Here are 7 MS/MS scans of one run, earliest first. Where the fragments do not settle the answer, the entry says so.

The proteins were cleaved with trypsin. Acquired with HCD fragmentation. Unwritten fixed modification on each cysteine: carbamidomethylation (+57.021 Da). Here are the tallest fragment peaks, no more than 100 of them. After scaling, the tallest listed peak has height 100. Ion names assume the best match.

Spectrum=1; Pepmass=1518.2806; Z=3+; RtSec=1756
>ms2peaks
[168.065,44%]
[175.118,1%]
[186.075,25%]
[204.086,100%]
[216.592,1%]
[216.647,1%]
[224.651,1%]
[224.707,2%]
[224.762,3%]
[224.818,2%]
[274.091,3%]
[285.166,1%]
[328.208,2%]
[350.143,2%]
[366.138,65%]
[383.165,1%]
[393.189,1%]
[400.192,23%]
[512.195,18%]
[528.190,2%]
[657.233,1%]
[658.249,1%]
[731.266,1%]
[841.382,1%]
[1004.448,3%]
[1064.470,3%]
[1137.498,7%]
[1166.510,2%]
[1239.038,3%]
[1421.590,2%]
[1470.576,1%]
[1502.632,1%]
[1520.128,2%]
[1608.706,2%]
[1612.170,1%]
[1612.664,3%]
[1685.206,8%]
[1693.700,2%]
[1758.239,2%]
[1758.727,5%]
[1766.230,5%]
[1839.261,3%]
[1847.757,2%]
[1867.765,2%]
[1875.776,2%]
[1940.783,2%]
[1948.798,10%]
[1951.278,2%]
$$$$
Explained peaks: HexNAc-2H2O oxonium = 168.065, y1 = 175.118, HexNAc-H2O oxonium = 186.075, HexNAc oxonium = 204.086, NeuAc-H2O oxonium = 274.091, b2 = 285.166, HexHexNAc oxonium = 366.138, b3-NH3 = 383.165, y3 = 393.189, b3 = 400.192, HexHexNAcFuc oxonium = 512.195, Hex2HexNAc oxonium = 528.190, HexHexNAcNeuAc oxonium = 657.233, Y1 2+ = 1064.470, Y1+Fuc 2+ = 1137.498, Y2+Fuc 2+ = 1239.038
Best hit: RQDPASWNETFAEMSR, glycosylated (about 2628 Da of glycan, composition uncertain)
Estimated probability: 0.90

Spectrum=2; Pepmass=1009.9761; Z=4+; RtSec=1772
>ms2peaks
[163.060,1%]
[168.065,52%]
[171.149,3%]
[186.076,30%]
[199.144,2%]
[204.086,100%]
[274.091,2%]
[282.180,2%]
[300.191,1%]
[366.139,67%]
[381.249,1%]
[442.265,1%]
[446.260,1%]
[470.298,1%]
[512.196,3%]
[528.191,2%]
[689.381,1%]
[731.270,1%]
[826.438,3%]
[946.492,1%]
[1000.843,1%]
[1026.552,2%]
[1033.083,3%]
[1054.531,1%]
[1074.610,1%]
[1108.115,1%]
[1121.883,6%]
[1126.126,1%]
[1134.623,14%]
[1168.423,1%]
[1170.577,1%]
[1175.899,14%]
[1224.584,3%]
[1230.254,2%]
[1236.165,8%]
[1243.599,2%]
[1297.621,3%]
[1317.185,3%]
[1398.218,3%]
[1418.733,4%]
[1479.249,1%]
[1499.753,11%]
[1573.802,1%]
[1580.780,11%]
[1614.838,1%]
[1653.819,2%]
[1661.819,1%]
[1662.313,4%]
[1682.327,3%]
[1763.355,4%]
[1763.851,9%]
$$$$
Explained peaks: HexNAc-2H2O oxonium = 168.065, a2 = 171.149, HexNAc-H2O oxonium = 186.076, b2 = 199.144, HexNAc oxonium = 204.086, b3-H2O = 282.180, b3 = 300.191, HexHexNAc oxonium = 366.139, b4-H2O = 381.249, y4 = 446.260, b5 = 470.298, HexHexNAcFuc oxonium = 512.196, Hex2HexNAc oxonium = 528.191, y6 = 689.381, y7 = 826.438, y9 = 1026.552, Y0 2+ = 1033.083, Y1 2+ = 1134.623, Y2 2+ = 1236.165, Y3 2+ = 1317.185, Y4 2+ = 1398.218, Y5 2+ = 1479.249
Best hit: VVTVAALGTN[Glycan:HexNAc5Hex5Fuc1]ISIHKDEIGK
Estimated probability: 0.90
Monoisotopic mass: 4035.8768 Da; Matched intensity: 76%; Residues whose order the peaks leave open: V4-A5, A6-I11, S12-I13, K15-D16, E17-K20

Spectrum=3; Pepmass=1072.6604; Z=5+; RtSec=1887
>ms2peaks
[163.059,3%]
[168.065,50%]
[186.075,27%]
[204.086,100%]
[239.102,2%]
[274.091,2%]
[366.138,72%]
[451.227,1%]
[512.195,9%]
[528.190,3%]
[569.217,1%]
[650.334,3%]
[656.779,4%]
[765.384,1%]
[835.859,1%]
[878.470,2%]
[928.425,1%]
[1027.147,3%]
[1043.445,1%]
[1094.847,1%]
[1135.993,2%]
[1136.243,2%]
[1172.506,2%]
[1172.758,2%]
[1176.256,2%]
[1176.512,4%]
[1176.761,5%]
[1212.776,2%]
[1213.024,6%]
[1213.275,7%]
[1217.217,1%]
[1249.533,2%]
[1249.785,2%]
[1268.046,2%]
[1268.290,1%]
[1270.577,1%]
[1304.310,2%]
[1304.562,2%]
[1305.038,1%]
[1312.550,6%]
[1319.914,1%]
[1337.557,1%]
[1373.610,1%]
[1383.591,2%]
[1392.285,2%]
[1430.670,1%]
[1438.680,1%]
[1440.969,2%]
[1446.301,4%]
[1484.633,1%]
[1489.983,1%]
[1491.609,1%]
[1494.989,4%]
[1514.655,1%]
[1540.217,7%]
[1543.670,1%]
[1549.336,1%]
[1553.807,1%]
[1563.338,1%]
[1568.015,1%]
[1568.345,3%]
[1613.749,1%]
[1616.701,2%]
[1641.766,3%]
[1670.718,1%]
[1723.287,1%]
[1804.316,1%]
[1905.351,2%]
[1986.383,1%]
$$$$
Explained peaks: HexNAc-2H2O oxonium = 168.065, HexNAc-H2O oxonium = 186.075, HexNAc oxonium = 204.086, HexHexNAc oxonium = 366.138, b4 = 451.227, HexHexNAcFuc oxonium = 512.195, Hex2HexNAc oxonium = 528.190, y6 = 650.334, y12 2+ = 656.779, b8 = 765.384, y15 2+ = 835.859, b9 = 878.470, y8 = 928.425, Y1 3+ = 1027.147, y9 = 1043.445, Y2 3+ = 1094.847, y12 = 1312.550, y13 = 1383.591, Y0 2+ = 1438.680, y14 = 1484.633, Y1 2+ = 1540.217, Y2 2+ = 1641.766, y15 = 1670.718
Best hit: AEIHGGSLINLTWTAPGDDYDHGTAHK with an N-glycan of about 2483 Da, composition not settled
Estimated probability: 0.90

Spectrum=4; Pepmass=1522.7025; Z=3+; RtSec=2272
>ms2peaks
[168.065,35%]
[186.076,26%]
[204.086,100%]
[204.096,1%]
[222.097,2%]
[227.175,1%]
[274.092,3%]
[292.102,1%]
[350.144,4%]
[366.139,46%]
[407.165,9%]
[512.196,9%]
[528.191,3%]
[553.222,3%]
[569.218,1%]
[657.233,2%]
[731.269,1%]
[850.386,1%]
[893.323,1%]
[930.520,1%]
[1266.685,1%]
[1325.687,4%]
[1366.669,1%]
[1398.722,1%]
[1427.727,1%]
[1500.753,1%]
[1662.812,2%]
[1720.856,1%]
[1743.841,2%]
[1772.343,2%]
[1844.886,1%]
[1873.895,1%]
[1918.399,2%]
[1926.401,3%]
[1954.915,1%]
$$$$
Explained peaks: no ion series assigned
Best hit: unidentified

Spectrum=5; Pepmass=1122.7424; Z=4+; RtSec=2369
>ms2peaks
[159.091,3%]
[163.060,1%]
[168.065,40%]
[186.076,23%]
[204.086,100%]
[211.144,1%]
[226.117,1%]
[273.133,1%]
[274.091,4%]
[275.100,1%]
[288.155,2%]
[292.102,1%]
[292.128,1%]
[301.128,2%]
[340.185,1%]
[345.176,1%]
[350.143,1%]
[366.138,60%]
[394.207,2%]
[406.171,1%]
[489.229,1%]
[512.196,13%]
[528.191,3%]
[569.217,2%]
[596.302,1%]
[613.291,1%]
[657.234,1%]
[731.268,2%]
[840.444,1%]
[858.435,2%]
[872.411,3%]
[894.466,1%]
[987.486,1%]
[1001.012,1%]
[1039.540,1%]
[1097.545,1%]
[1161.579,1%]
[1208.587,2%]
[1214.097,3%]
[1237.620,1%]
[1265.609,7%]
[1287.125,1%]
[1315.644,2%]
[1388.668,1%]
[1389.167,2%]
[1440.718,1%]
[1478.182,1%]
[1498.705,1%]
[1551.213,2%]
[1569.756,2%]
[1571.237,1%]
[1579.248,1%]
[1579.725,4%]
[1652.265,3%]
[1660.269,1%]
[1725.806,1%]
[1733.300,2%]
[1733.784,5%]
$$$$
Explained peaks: no ion series assigned
Best hit: no reliable match

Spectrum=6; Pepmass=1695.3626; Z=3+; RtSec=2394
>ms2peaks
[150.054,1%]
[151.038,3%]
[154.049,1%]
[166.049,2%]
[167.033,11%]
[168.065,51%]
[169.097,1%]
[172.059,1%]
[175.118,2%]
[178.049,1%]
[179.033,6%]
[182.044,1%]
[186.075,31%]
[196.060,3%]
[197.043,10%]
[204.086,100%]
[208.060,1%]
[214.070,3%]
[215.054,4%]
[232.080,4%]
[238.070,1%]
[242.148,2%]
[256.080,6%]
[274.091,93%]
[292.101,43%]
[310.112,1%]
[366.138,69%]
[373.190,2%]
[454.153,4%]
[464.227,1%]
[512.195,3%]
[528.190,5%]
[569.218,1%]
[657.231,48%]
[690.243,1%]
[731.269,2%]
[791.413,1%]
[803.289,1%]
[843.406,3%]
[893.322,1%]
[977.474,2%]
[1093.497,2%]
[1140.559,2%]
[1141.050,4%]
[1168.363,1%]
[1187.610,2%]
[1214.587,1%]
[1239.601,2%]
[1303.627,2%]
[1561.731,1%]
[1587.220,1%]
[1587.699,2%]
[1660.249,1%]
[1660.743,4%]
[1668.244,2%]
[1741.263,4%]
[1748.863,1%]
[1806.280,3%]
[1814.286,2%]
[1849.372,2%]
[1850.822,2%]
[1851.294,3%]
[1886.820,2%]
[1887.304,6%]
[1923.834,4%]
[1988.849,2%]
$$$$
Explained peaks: no ion series assigned
Best hit: not identified

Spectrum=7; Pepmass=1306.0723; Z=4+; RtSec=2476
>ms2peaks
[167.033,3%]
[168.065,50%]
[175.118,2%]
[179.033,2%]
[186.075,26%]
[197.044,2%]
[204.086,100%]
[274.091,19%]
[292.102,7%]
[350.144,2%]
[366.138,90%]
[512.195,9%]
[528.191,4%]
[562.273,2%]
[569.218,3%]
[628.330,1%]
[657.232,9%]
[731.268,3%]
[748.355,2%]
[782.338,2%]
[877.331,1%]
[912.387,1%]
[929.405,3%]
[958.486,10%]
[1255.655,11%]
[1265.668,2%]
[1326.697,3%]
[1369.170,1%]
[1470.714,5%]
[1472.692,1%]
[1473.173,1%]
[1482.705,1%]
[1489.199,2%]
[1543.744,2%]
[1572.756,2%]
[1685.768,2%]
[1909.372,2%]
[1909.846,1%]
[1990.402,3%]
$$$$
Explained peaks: HexNAc-2H2O oxonium = 168.065, y1 = 175.118, HexNAc-H2O oxonium = 186.075, HexNAc oxonium = 204.086, HexHexNAc oxonium = 366.138, HexHexNAcFuc oxonium = 512.195, Hex2HexNAc oxonium = 528.191, y5 = 562.273, y11 2+ = 628.330, y6 = 748.355, b7 = 782.338, b8-NH3 = 912.387, b8 = 929.405, y8 = 958.486, y11 = 1255.655, y12 = 1326.697, Y0 2+ = 1369.170, Y1 2+ = 1470.714, b14 = 1482.705, Y1+Fuc 2+ = 1543.744
Best hit: NPNNDQVFPNGTLAPSIPIWGGSWR plus an N-glycan near 2483 Da; its composition is open, taking the precursor as the M+1 isotope peak
Estimated probability: 0.90